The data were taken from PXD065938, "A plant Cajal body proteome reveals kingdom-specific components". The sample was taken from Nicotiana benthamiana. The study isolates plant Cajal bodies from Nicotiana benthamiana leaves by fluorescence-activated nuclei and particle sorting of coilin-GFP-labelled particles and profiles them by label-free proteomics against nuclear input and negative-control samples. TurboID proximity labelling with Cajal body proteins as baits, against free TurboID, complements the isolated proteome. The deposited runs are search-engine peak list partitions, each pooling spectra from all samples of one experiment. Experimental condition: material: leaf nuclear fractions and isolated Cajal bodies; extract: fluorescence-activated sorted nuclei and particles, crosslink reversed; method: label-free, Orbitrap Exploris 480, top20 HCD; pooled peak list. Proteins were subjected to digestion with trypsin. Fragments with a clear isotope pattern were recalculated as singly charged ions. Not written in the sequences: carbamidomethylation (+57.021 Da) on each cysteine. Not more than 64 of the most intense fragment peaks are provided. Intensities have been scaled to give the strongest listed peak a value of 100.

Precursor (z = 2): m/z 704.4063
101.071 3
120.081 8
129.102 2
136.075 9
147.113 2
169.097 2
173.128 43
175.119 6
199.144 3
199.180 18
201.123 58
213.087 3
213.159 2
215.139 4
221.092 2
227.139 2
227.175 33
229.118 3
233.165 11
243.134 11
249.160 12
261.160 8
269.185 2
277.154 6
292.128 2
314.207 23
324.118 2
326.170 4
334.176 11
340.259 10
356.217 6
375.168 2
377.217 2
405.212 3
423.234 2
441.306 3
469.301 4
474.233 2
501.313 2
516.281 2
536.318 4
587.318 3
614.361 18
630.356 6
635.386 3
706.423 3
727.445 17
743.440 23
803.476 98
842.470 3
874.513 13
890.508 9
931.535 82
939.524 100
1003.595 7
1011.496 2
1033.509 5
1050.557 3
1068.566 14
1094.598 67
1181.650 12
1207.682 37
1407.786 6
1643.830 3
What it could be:
  LLLEPDLPIQTR - 90%
PTMs: none | Intensity explained: 29% | Observed mass: 1406.798 Da | Residues the ladder does not order: P8-T11
Explained peaks: 101.07 (Q immonium); 175.12 (y1); 199.18 (a2); 227.18 (b2); 326.17 (internal PDL); 340.26 (b3); 356.22 (internal LLE); 441.31 (a4); 469.30 (b4); 614.36 (y5); 727.45 (y6); 842.47 (y7); 939.52 (y8); 1050.56 (y9-18); 1068.57 (y9); 1181.65 (y10)